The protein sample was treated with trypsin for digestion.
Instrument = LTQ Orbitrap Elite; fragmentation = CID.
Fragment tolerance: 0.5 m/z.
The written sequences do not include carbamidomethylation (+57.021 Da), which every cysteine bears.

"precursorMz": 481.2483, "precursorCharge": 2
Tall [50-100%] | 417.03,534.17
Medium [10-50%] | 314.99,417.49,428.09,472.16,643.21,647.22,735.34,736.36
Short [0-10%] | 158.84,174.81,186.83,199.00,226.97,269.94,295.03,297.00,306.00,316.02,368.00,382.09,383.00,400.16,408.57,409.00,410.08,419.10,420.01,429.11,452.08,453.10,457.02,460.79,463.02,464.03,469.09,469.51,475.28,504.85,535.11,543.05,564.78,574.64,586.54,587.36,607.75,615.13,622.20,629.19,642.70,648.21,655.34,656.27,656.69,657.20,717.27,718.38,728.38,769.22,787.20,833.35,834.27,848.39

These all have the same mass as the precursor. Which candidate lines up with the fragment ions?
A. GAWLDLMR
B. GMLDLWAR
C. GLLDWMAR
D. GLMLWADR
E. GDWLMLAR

Answer: A

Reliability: 99%
Peak annotations: 297.00: b3-H2O, 306.00: y2, 314.99: b3, 417.03: y6²⁺, 419.10: y3, 420.01: y3 iso1, 428.09: b4, 429.11: b4 iso1, 472.16: p-H2O²⁺, 534.17: y4, 535.11: y4 iso1, 543.05: b5, 647.22: y5, 648.21: y5 iso1, 656.27: b6, 787.20: b7, 833.35: y6, 834.27: y6 iso1